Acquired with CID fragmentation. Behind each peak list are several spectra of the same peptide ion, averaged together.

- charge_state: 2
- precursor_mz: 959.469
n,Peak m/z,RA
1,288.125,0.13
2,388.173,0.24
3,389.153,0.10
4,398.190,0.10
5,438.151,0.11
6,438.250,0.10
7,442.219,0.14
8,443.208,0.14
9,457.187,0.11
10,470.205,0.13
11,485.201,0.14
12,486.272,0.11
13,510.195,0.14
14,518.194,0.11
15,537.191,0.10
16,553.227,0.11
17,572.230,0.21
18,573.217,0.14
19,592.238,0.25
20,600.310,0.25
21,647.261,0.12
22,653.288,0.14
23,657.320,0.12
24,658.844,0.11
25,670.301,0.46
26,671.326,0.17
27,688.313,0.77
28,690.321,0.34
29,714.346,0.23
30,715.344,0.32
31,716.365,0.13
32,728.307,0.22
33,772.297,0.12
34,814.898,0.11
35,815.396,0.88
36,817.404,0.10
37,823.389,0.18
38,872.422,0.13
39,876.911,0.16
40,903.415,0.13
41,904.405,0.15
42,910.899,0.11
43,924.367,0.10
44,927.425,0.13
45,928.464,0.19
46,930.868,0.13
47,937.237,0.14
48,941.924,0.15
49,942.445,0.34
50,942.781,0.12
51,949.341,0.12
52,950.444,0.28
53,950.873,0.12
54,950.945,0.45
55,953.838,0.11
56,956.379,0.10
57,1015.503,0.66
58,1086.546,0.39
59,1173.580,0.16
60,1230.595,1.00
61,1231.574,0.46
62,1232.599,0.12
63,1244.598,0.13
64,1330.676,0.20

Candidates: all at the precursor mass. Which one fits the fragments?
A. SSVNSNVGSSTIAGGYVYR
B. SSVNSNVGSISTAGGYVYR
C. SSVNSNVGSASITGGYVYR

C: SSVNSNVGSASITGGYVYR. Looking at matched b and y ions, we get 9 for A, 9 for B and 13 for C.

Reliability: secure, 99%
Peak annotations:
b4 388.173
b5-H2O 457.187
b6-NH3 572.230
y4 600.310
y5 657.320
b7-H2O 670.301
b7 688.313
y6 714.346
b8-NH3 728.307
y7 815.396
y17++ 872.422
b10 903.415
y8 928.464
precursor-H2O++ 950.444
precursor-NH3++ 950.945
y9 1015.503
y10 1086.546
y11 1173.580
y12 1230.595